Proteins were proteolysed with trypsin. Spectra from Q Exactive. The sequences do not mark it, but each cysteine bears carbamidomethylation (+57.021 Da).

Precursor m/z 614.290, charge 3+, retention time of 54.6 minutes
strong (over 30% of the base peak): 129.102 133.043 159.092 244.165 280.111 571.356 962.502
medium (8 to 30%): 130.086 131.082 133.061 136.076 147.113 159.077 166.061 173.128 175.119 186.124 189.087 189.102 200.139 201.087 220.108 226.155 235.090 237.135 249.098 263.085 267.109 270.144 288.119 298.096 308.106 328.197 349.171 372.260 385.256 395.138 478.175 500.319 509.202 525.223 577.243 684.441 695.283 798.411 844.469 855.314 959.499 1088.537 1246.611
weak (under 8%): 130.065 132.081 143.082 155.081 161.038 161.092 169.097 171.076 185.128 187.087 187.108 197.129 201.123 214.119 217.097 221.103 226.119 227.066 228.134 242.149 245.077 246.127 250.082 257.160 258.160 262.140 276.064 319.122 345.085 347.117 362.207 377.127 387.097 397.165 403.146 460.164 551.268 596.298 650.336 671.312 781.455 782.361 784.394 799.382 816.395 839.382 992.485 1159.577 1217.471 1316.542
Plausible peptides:
1) CFSTVSAEDCLAGAKPK, very strong
PTMs: only the fixed ones
Share of listed intensity explained: 47%
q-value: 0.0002
Ion assignments: 129.10 [y1-H2O], 130.09 [y1-NH3], 133.04 [a1], 147.11 [y1], 226.16 [y2-H2O], 242.15 [y5-NH3^2], 244.17 [y2], 257.16 [int. GAK], 280.11 [a2], 288.12 [int. SAE], 308.11 [b2], 328.20 [int. AGAK], 372.26 [y3], 377.13 [b3-H2O], 395.14 [b3], 403.15 [int. SAED], 478.18 [b4-H2O], 500.32 [y5], 571.36 [y6], 577.24 [b5-H2O], 684.44 [y7], 844.47 [y8], 959.50 [y9], 1088.54 [y10], 1159.58 [y11], 1246.61 [y12]
Probably mixed in: VQCHVASGFCWCSDK/3 at m/z 614.26, with 228.13 [b2], 262.14 [y2], 349.17 [y3], 509.20 [y4], 525.22 [b4], 695.28 [y5], 782.36 [b7], 839.38 [b8], 855.31 [y6], 1217.47 [y10], 1316.54 [y11]